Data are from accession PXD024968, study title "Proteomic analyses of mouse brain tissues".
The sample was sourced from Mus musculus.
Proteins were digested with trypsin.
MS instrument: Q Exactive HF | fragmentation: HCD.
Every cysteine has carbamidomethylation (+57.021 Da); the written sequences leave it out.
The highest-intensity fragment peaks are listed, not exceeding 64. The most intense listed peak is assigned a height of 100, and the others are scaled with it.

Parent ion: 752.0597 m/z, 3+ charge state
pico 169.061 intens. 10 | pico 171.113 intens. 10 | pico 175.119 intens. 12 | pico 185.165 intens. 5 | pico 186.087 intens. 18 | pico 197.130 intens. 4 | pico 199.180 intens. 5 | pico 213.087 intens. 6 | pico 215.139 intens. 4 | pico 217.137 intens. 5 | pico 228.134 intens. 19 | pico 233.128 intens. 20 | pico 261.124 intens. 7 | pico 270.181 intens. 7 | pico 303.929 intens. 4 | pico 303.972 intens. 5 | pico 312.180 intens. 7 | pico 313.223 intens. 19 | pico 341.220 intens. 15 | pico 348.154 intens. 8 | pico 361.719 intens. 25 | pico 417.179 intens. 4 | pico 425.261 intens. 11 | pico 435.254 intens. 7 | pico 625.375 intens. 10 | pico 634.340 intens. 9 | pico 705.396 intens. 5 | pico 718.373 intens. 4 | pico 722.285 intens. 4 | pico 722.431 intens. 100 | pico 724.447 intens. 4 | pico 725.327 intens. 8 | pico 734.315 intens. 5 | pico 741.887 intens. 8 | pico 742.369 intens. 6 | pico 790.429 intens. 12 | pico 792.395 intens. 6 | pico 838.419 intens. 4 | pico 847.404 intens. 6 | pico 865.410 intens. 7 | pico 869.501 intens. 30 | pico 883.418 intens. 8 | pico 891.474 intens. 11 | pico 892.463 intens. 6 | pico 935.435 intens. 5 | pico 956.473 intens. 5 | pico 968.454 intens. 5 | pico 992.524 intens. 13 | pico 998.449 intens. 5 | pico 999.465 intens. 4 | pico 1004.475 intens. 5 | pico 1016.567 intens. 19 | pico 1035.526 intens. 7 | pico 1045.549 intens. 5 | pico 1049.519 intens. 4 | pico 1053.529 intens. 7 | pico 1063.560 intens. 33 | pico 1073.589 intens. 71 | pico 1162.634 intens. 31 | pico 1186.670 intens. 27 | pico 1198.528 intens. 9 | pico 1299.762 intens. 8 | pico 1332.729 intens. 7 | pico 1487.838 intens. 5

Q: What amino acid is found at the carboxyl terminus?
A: Arginine, symbol R.

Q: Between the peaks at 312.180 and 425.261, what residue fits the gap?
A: The gap comes to 113.081. The residue that fits is leucine or isoleucine (L/I), residue mass 113.084.

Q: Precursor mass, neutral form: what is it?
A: 2253.157 Da, which is the difference m/z − 1.00728 multiplied by 3.

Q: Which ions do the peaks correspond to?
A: 722.431: y6, 1073.589: y9, 869.501: y7, 1186.670: y10, 361.719: y6++, 233.128: PY-CO internal, 1016.567: y8, 186.087: b2, 175.119: y1, 425.261: y3, 625.375: y5, 169.061: b2-NH3, 348.154: PYS internal, 1299.762: y11, 435.254: y7++, 312.180: y2, 261.124: PY internal, 1487.838: y13, 215.139: TL internal, 197.130: TL-H2O internal

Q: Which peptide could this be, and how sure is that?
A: ANPYSSFSTLLGFFPSIIHR
Estimated confidence: very high, 99%
Probably mixed in: AVGIVATTGVSTEIGK [z=2] - 171.113: b2, 228.134: b3, 341.220: b4, 634.340: y6, 790.429: y8, 891.474: y9, 992.524: y10, 1063.560: y11, 1162.634: y12, 1332.729: y14